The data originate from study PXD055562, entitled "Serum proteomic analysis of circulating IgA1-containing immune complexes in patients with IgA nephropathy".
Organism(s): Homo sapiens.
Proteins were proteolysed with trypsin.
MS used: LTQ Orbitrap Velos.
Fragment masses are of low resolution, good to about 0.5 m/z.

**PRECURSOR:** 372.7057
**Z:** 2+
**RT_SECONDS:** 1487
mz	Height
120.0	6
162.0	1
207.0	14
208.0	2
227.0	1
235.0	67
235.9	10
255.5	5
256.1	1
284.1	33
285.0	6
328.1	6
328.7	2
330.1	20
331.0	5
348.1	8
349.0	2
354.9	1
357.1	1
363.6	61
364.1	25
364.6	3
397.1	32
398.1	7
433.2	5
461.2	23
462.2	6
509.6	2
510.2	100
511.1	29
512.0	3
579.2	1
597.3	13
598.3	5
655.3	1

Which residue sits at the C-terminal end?
Alanine, written A.

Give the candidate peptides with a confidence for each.
FSLLGHA
Reliability: very high, 99%
Runners-up: nothing close

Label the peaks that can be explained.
{"207.0": "a2", "227.0": "y2", "235.0": "b2", "255.5": "y5(2+)", "284.1": "y3", "328.1": "b6(2+)", "330.1": "b3-H2O", "348.1": "b3", "363.6": "p-H2O(2+)", "397.1": "y4", "398.1": "y4 isotope", "433.2": "a4", "461.2": "b4", "462.2": "b4 isotope", "510.2": "y5", "511.1": "y5 isotope", "597.3": "y6", "598.3": "y6 isotope", "655.3": "b6"}